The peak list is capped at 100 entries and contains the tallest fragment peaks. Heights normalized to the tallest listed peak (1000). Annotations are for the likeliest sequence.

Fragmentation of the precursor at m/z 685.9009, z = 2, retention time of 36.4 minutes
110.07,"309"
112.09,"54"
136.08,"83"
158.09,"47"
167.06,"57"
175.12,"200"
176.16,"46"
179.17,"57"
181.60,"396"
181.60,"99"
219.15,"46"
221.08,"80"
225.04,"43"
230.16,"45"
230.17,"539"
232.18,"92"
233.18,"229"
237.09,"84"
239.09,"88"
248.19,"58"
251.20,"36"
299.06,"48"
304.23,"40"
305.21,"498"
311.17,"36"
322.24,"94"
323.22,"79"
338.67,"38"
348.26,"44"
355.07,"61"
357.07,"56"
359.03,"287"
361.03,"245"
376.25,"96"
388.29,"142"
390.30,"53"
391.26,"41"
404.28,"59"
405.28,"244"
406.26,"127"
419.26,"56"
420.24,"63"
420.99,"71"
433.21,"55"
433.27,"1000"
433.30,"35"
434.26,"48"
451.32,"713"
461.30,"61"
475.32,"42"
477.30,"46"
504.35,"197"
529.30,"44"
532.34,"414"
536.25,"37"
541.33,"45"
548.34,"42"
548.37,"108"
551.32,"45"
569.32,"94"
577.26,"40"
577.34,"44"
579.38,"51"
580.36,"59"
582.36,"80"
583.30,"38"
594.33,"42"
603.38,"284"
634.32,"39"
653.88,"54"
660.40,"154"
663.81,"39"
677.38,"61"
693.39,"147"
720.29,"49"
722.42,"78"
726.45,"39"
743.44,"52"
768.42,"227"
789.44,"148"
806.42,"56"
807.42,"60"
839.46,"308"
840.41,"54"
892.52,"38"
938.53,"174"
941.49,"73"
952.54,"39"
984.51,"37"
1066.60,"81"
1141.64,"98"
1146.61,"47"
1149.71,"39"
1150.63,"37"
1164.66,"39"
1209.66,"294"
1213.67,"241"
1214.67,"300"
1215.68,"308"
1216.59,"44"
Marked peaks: 451.32: y1; 582.36: y2; 768.42: y4; 839.46: y5; 938.53: y6; 433.27: b1; 532.34: b2; 603.38: b3; 660.40: b4; 789.44: b5; 693.39: y3-H2O; 405.28: a1; 504.35: a2; 305.21: intact tag
Best hit: [TMTpro]-QVAGT[Formyl]MK[TMTpro]
Estimated probability: 90%
Chemical formula: C47[13C]14H105N11[15N]4O17S
Theoretical neutral mass: 1369.7885 Da
Precursor mass error: -0.9 ppm
Cleavages seen: 6 of 6
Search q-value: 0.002
Protein match: ATP synthase F(1) complex subunit alpha, mitochondrial (Atp5f1a, Q03265)
Location: 428-434
Species: Mus musculus
Neutral mass: 1369.787 Da

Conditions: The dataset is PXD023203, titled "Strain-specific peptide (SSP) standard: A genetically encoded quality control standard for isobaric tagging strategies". The biological source of the sample is Mus musculus. Sample details: material: liver; mixed channels: liver from 8 mouse strains (129S1/SvImJ, A/J, C57BL/6J, CAST/EiJ, NOD/ShiLtJ, NZO/HlLtJ, PWK/PhJ, WSB/EiJ). Enzymatic digestion was performed using trypsin. Acquisition details: instrument Orbitrap Eclipse, fragmentation HCD.